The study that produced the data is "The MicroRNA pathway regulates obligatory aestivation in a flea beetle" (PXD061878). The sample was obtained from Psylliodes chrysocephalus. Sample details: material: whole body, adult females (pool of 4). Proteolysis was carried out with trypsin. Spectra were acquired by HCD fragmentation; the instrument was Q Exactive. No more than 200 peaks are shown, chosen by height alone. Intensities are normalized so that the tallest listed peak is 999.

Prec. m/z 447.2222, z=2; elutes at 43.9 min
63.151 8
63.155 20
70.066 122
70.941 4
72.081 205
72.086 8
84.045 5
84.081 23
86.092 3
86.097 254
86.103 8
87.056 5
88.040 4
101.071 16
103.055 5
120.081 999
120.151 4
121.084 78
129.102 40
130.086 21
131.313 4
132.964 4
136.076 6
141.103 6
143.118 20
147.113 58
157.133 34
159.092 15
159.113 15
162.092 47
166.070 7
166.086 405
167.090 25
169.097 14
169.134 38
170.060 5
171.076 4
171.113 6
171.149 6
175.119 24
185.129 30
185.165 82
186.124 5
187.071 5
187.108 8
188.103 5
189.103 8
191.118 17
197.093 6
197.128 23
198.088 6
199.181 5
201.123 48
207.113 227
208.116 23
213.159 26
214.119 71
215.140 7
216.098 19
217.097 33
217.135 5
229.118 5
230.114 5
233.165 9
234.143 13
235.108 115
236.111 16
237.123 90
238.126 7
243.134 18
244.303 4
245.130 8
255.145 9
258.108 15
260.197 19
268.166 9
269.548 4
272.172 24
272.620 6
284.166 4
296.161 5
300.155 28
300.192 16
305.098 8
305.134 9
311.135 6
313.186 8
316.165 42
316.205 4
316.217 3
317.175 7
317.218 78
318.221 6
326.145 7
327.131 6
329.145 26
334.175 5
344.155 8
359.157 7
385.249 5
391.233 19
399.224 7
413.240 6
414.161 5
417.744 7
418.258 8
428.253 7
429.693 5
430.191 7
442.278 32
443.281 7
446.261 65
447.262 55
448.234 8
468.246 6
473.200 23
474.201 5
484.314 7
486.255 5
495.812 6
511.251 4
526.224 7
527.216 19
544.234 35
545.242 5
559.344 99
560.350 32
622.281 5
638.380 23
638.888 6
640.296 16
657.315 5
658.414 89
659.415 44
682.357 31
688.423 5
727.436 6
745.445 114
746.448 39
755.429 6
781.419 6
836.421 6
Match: NTQEALAF, confident, 98%
Chemical formula: C39H60N10O14
Mass error: +0.9 ppm
Matched intensity: 46%
Cleavages seen: 6 of 7
From protein: Cytochrome b-c1 complex subunit 2, mitochondrial (PSYICH_LOCUS1411, A0A9P0G6Y1)
Residues: 273-280
Species: Psylliodes chrysocephalus
Precursor neutral mass: 892.430 Da
Order not shown by the fragments: N1-T2
Annotated peaks: 166.086 is y1 | 237.123 is y2 | 216.098 is b2 | 344.155 is b3 | 473.200 is b4 | 544.234 is b5 | 657.315 is b6 | 198.088 is b2-H2O | 326.145 is b3-H2O | 327.131 is b3-NH3 | 526.224 is b5-H2O | 640.296 is b6-NH3 | 87.056 is a1 | 188.103 is a2 | 316.165 is a3 | 157.133 is internal AL-CO | 185.129 is internal AL | 230.114 is internal TQ | 258.108 is internal QE | 311.135 is internal QEA-H2O | 329.145 is internal QEA | 359.157 is internal TQE | 430.191 is internal TQEA | 84.045 is imm. E-H2O | 86.097 is imm. L/I | 101.071 is imm. Q | 120.081 is imm. F | 121.084 is imm. F isotope | 167.090 is y1 isotope | 238.126 is y2 isotope | 474.201 is b4 isotope | 545.242 is b5 isotope